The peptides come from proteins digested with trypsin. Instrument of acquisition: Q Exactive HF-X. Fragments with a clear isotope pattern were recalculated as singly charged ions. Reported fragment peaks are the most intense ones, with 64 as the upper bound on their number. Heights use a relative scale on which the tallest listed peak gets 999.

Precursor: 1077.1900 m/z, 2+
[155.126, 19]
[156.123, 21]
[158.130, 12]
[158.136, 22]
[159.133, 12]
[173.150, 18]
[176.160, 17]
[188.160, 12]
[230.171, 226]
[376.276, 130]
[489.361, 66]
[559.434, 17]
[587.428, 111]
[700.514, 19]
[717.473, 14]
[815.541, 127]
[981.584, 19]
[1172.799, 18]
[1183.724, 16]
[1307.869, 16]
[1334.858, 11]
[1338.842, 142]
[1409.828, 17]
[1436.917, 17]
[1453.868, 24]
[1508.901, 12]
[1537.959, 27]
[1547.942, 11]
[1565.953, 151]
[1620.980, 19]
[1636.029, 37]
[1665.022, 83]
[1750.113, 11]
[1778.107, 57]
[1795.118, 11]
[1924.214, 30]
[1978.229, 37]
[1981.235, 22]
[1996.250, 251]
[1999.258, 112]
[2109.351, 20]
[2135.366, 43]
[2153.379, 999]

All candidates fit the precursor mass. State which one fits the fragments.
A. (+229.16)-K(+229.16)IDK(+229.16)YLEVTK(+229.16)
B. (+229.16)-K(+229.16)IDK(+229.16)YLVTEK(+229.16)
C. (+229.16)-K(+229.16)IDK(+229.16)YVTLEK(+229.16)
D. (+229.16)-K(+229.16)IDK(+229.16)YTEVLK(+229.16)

D

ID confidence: very strong, 99%
Fragment matches:
ion	m/z
y_1	376.276
y_2	489.361
y_4	717.473
y_6	981.584
y_7	1338.842
y_8	1453.868
b_1	587.428
b_2	700.514
b_3	815.541
b_4	1172.799
b_6	1436.917
b_7	1565.953
b_8	1665.022
b_9	1778.107
b_7-H2O	1547.942
a_1	559.434
a_7	1537.959
a_9	1750.113
parent	2153.379
tag ion	230.171